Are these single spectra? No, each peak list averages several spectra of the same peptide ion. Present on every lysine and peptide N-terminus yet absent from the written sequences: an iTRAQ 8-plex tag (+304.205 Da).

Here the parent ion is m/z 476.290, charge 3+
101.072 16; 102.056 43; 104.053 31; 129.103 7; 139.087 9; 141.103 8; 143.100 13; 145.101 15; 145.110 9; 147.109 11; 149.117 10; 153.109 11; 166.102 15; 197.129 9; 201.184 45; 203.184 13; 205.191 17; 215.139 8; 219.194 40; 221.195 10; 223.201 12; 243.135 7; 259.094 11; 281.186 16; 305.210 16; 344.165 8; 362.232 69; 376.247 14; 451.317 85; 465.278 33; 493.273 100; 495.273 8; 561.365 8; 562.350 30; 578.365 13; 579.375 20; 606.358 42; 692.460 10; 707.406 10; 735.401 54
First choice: GMIELQK, 99%
Modified residues: only the fixed ones
Share of listed intensity explained: 65%
Protein's organism: Escherichia coli
Order taken from the database: none
Peak annotations: 451.317 is y1+ | 579.375 is y2+ | 692.460 is y3+ | 362.232 is b1+ | 493.273 is b2+ | 606.358 is b3+ | 735.401 is b4+ | 561.365 is y2-H2O+ | 562.350 is y2-NH3+ | 465.278 is a2+ | 578.365 is a3+ | 707.406 is a4+ | 215.139 is internal IE-CO | 243.135 is internal IE | 101.072 is imm(Q) | 102.056 is imm(E) | 104.053 is imm(M) | 305.210 is intact tag

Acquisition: This one is from Escherichia coli. The fragmentation method was HCD.